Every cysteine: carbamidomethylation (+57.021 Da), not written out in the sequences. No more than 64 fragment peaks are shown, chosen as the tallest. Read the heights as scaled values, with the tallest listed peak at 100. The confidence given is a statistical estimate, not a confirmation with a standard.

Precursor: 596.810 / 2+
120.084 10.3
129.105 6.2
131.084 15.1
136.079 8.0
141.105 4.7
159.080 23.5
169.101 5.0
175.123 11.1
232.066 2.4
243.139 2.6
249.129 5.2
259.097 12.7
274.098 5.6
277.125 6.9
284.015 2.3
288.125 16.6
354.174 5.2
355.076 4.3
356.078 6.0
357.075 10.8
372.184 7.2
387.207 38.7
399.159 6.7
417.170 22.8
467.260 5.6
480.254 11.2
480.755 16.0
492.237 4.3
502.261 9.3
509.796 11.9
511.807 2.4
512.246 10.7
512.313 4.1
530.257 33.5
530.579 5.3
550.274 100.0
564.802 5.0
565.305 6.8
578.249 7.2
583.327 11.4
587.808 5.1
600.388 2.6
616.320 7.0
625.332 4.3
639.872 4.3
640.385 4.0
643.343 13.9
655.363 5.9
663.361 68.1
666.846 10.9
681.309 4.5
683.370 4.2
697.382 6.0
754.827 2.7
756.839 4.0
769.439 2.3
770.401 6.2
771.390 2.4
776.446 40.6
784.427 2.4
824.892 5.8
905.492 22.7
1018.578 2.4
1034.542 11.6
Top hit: [Carbamyl]-N[Deamidated]EEILYVLR [60%]
Measured neutral mass: 1191.605 Da
Explained peaks:
| m/z | ion |
|---|---|
| 587.808 | precursor-H2O²⁺ |
| 136.079 | immonium Y |

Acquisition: Sampled organism(s): Homo sapiens. The spectra were recorded with HCD fragmentation.